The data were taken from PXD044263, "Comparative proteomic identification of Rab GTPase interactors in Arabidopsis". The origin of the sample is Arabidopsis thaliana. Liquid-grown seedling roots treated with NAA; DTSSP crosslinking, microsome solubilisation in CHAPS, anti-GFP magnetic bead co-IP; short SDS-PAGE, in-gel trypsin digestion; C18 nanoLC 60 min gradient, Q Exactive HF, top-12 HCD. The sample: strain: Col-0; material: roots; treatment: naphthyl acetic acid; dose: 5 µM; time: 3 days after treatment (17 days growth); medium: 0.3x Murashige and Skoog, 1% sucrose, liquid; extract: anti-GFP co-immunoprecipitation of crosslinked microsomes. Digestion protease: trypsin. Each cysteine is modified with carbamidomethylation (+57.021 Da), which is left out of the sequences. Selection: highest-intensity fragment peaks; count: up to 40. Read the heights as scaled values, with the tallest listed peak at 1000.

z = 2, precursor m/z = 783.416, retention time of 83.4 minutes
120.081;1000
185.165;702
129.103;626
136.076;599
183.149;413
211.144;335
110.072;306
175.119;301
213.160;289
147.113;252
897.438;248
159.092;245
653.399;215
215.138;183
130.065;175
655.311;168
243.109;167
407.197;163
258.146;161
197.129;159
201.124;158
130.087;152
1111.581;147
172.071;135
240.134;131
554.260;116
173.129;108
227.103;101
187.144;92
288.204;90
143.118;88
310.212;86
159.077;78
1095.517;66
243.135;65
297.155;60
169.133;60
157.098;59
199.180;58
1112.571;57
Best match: IVNGATLIETFMEK (firm)
Modifications: none
Elemental formula: C70H116N16O22S
Identified fragments: {"y1": 147.113, "y3": 407.197, "y4": 554.260, "y5": 655.311, "y7": 897.438, "b2": 213.160, "y1-H2O": 129.103, "y1-NH3": 130.087, "y2-H2O": 258.146, "a2": 185.165, "internal NGA": 243.109, "F immonium": 120.081}